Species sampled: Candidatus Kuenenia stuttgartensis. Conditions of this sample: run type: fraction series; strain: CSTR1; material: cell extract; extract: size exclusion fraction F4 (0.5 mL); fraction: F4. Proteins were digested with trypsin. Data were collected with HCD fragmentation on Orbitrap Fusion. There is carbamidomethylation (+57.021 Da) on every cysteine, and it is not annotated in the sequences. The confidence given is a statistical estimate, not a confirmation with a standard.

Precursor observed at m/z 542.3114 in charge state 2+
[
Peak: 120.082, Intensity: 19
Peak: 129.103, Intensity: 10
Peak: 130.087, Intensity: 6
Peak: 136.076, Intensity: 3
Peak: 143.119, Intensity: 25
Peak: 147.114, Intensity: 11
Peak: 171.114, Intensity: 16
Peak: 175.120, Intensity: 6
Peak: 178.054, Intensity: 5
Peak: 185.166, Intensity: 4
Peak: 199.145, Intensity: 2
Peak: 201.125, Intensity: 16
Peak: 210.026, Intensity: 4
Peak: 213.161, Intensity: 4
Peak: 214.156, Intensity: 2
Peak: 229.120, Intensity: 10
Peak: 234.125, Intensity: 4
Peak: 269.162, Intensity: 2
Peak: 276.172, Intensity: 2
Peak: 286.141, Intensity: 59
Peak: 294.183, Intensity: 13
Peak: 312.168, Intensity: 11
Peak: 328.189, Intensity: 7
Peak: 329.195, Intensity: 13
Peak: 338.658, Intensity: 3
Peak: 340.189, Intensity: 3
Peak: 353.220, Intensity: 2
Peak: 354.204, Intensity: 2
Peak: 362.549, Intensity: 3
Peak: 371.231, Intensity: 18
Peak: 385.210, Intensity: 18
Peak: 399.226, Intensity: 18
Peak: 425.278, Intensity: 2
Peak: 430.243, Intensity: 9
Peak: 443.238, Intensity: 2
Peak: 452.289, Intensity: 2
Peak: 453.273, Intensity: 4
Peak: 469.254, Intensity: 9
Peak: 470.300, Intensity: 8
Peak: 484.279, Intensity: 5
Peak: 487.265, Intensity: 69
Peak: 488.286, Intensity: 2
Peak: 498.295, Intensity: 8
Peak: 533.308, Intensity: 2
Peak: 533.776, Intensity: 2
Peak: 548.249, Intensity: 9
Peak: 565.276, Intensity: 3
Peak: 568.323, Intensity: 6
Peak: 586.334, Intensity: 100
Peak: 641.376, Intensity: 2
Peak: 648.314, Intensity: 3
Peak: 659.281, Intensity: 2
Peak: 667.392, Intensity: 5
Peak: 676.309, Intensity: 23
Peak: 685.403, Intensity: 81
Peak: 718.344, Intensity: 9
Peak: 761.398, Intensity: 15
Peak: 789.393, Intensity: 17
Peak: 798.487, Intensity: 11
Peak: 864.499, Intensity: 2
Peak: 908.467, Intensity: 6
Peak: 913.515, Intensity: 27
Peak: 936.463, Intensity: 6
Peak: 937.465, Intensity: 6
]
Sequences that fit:
#1 GIDIVVGTPGR: 0.99
Modified residues: none; Molecular formula: C47H82N14O15; Theoretical neutral mass: 1082.6084 Da; Precursor mass error: -0.1 ppm; Matched intensity: 70%; Cleavages seen: 8 of 10; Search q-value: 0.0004; Precursor neutral mass: 1082.608 Da
Peak labels: 175.120 is y1, 329.195 is y3, 430.243 is y4, 487.265 is y5, 586.334 is y6, 685.403 is y7, 798.487 is y8, 913.515 is y9, 171.114 is b2, 286.141 is b3, 399.226 is b4, 498.295 is b5, 312.168 is y3-NH3, 469.254 is y5-H2O, 568.323 is y6-H2O, 667.392 is y7-H2O, 143.119 is a2, 371.231 is a4, 470.300 is a5, 533.308 is parent-H2O++, 185.166 is internal IV-CO, 199.145 is internal VV, 201.125 is internal ID-CO, 213.161 is internal IV, 229.120 is internal ID, 328.189 is internal DIV